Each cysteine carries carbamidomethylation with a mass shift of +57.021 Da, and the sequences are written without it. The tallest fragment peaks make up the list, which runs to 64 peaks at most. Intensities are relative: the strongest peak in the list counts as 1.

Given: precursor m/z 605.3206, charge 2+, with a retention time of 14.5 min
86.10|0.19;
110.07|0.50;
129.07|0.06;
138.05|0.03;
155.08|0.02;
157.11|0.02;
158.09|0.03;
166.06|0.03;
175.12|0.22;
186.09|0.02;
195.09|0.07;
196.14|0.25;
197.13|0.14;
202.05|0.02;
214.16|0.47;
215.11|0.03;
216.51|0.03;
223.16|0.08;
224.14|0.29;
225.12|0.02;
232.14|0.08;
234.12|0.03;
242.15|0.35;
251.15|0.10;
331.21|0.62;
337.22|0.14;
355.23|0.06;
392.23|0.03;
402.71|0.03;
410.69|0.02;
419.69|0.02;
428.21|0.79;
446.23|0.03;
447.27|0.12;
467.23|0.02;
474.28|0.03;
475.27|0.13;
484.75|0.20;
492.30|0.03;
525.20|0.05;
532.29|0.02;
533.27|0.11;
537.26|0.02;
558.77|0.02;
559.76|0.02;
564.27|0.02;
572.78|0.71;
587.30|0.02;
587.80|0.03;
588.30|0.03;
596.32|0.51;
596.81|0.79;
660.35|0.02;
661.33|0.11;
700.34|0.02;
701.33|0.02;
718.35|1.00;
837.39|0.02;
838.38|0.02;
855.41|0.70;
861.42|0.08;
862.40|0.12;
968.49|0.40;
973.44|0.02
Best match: QIIHGQSDVGR
Estimated confidence: 0.99
Monoisotopic mass: 1208.6262 Da; Precursor mass error: +0.4 ppm; Protein match: Probable adenylyltransferase/sulfurtransferase MoeZ (moeB, Q0RD00); Location: 83-93; Taxon: Frankia alni; Observed mass: 1208.627 Da
Peak identities: 86.10 -> imm. L/I, 110.07 -> imm. H, 157.11 -> y1-H2O+, 158.09 -> y1-NH3+, 175.12 -> y1+, 186.09 -> internal GQ, 195.09 -> internal HG, 214.16 -> a2+, 215.11 -> y2-NH3+, 223.16 -> internal IH-CO, 224.14 -> b2-H2O+, 225.12 -> b2-NH3+, 232.14 -> y2+, 242.15 -> b2+, 251.15 -> internal IH, 331.21 -> y3+, 337.22 -> b3-H2O+, 355.23 -> b3+, 419.69 -> y8-NH3++, 428.21 -> y8++, 446.23 -> y4+, 474.28 -> b4-H2O+, 475.27 -> b4-NH3+, 484.75 -> y9++, 492.30 -> b4+, 532.29 -> b5-NH3+, 533.27 -> y5+, 596.32 -> parent-H2O++, 596.81 -> parent-NH3++, 660.35 -> b6-NH3+, 661.33 -> y6+, 700.34 -> y7-H2O+, 701.33 -> y7-NH3+, 718.35 -> y7+, 837.39 -> y8-H2O+, 838.38 -> y8-NH3+, 855.41 -> y8+, 861.42 -> b8-H2O+, 862.40 -> b8-NH3+, 968.49 -> y9+

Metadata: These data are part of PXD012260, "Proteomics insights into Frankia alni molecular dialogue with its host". The sample comes from Frankia alni ACN14a. Sample conditions: strain: ACN14a. Digestion enzyme: trypsin. Spectra were acquired on Q Exactive.